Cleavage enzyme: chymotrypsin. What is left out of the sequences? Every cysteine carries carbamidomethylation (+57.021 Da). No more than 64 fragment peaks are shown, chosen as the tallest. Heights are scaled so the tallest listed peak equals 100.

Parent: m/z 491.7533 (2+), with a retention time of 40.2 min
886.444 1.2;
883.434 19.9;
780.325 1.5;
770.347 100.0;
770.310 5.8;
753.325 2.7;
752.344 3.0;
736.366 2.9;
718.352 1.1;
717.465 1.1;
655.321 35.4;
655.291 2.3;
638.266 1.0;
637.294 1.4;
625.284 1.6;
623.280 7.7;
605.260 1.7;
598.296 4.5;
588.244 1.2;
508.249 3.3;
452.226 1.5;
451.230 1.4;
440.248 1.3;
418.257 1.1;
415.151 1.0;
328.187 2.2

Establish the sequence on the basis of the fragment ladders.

The precursor at m/z 491.7533, charge 2+, has a neutral mass of 981.492 Da.

The y series is read from the C-terminus and starts from water plus a proton (19.018):
y 451.230: +432.212 = a gap of unknown composition
y 598.296: +147.066 = F
y 655.321: +57.025 = G
y 770.347: +115.026 = D
y 883.434: +113.087 = L/I
The gap from the last y ion to the whole peptide (MH+) is 99.07, which corresponds to V

So far the sequence reads VLDGF(432.212 Da), with masses in place of the unread parts. Any L could be I.

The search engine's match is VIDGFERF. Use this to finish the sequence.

Gap 432.212 -> ERF (432.212)
The whole peptide comes to 981.492 Da, against 981.492 measured.

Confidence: confident, 99%
Fragment annotation: y3+ 451.230 | y4+ 598.296 | y5+ 655.321 | y6+ 770.347 | y7+ 883.434 | b3+ 328.187 | y6-H2O+ 752.344 | y6-NH3+ 753.325